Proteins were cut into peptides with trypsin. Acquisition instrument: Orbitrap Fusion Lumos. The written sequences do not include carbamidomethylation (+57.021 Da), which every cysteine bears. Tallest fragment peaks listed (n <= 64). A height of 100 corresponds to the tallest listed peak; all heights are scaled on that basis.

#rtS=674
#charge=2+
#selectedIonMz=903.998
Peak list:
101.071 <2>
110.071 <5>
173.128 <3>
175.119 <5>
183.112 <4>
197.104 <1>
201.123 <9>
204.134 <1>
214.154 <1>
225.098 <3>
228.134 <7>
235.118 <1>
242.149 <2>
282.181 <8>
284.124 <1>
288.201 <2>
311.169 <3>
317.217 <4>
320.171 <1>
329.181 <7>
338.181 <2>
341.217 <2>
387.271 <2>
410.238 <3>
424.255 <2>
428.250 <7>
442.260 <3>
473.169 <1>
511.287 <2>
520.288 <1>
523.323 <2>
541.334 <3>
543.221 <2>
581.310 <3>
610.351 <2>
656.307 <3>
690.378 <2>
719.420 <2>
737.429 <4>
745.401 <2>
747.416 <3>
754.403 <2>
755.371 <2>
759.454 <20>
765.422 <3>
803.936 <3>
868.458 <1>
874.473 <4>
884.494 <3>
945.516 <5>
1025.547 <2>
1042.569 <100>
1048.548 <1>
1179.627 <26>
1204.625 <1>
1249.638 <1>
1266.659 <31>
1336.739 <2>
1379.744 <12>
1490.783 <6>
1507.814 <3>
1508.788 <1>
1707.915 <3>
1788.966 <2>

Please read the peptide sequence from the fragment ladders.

Neutral precursor mass: 1805.981 Da, from m/z 903.998 at charge 2+.

The y series goes from the C-terminus, and its starting value is water plus a proton (19.018):
y1 175.119: +156.101 = R
y2 288.201: +113.082 = L/I
y3 387.271: +99.070 = V
y? 759.454: +372.183 = an unresolved gap
y? 874.473: +115.019 = D
y? 945.516: +71.043 = A
y? 1042.569: +97.053 = P
y? 1179.627: +137.058 = H
y? 1266.659: +87.032 = S
y? 1379.744: +113.085 = L/I
y? 1507.814: +128.070 = Q
y? 1707.915: +200.101 = a gap (could be L/I + S, or T + V, in either order)
Beyond the last y ion, up to the whole peptide (MH+): 99.07 = V

The b-ion series, read from the N-terminus, with a start of 1.007 (one proton):
b2 201.123: +200.116 = a gap (could be L/I + S, or T + V, in either order)
b4 428.250: +227.127 = a gap (could be A + R, or L/I + N, or Q + V, in either order)
b5 541.334: +113.084 = L/I
b7 765.422: +224.088 = a gap (could be H + S, in either order)
b? 1048.548: +283.126 = a gap (could be P + W, in either order)

Across the two ladders, b 201.123 to the complement of y 1707.915: 101.04 = T
Across the two ladders, b 201.123 to the complement of y 1507.814: 99.06 = V

Sequence with mass gaps: VTVQLSHPAD[gap 372.183]VLR. Mass does not tell L from I, so L stands for either.

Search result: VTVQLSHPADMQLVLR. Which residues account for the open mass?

The gap of 372.183 is MQL, calculated 372.183.
Calculated mass 1805.982 Da; observed 1805.981 Da.

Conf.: 99%
Marked peaks: Imm-Q = 101.071 | Imm-H = 110.071 | a2 = 173.128 | y1 = 175.119 | b2-H2O = 183.112 | int(SH-CO) = 197.104 | b2 = 201.123 | int(QL-CO) = 214.154 | int(SH) = 225.098 | int(VQ) = 228.134 | int(HP) = 235.118 | int(QL) = 242.149 | b3-H2O = 282.181 | int(PAD) = 284.124 | y2 = 288.201 | int(TVQ-H2O) = 311.169 | int(LSH-H2O) = 320.171 | int(TVQ) = 329.181 | int(LSH) = 338.181 | int(VQL) = 341.217 | y3 = 387.271 | b4-H2O = 410.238 | b4 = 428.250 | b5-H2O = 523.323 | b5 = 541.334 | int(PADMQ) = 543.221 | y10-H2O^2 = 581.310 | b6-H2O = 610.351 | int(PADMQL) = 656.307 | y12^2 = 690.378 | a7 = 737.429 | y13-H2O^2 = 745.401 | b7-H2O = 747.416 | y13^2 = 754.403 | y6 = 759.454 | b7 = 765.422 | y14^2 = 803.936 | y7 = 874.473 | y8 = 945.516 | y9-NH3 = 1025.547 | y9 = 1042.569 | b10 = 1048.548 | y10 = 1179.627 | y11-NH3 = 1249.638 | y11 = 1266.659 | y12 = 1379.744 | y13-NH3 = 1490.783 | y13 = 1507.814 | y15 = 1707.915